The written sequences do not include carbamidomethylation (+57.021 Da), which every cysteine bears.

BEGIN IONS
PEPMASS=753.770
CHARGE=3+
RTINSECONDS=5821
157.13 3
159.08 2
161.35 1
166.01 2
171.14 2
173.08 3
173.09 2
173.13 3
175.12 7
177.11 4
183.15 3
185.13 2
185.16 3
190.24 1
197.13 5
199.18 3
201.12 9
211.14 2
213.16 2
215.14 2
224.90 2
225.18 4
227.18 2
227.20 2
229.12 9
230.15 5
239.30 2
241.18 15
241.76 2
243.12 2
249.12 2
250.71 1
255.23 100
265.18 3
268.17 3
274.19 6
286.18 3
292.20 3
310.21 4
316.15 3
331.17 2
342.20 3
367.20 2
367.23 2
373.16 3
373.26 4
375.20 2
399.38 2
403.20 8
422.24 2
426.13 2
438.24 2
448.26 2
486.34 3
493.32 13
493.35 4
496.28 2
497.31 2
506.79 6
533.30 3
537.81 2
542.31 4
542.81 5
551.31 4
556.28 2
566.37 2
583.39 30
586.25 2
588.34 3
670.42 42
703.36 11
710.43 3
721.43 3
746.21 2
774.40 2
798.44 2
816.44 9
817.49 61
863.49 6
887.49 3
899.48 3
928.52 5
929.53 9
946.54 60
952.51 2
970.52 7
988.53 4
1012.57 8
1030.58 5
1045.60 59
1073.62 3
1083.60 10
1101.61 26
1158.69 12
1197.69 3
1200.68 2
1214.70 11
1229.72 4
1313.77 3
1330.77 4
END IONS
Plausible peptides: {"TKSASIDILTAIVEFSPLVVR": "99%"}
Modified residues: none; Share of listed intensity explained: 67%; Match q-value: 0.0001; Species: Drosophila melanogaster; Neutral mass: 2258.288 Da
Labelled peaks: 157.13: internal-AI-CO, 159.08: internal-SA, 173.09: internal-TA, 173.13: internal-SI-CO, 175.12: y1, 183.15: internal-PL-CO, 185.13: internal-AI, 185.16: internal-IV-CO, 197.13: internal-LT-H2O, 199.18: internal-IL-CO, 201.12: internal-SI, 211.14: internal-PL, 213.16: internal-IV, 215.14: internal-LT, 227.18: internal-IL, 229.12: internal-ID, 230.15: b2, 268.17: internal-LTA-H2O, 274.19: y2, 286.18: internal-LTA, 292.20: y5(2+), 310.21: internal-PLV, 316.15: internal-SID, 342.20: internal-IDI, 373.26: y3, 486.34: y4, 506.79: b10-H2O(2+), 542.31: b11-H2O(2+), 542.81: b11-H2O(2+) M+1, 551.31: b11(2+), 566.37: y5-NH3, 583.39: y5, 588.34: b6, 670.42: y6, 703.36: b7, 798.44: b8-H2O, 816.44: b8, 817.49: y7, 887.49: b17(2+), 928.52: y8-H2O, 929.53: b9, 946.54: y8, 1012.57: b10-H2O, 1030.58: b10, 1045.60: y9, 1073.62: a11, 1083.60: b11-H2O, 1101.61: b11, 1158.69: y10, 1214.70: b12, 1229.72: y11, 1313.77: b13, 1330.77: y12

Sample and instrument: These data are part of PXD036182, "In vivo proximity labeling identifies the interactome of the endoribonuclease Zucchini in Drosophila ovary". The sample was taken from Drosophila melanogaster. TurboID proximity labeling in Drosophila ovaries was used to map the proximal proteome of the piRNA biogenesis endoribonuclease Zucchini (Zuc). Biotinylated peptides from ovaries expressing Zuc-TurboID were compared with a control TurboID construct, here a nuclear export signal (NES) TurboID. Recorded for this sample: material: ovary; genotype: transgenic Zucchini-TurboID; treatment: bait: Zucchini-TurboID; extract: streptavidin-enriched biotinylated peptides. Protease: trypsin. Mass spectrometer Orbitrap Eclipse, fragmentation HCD.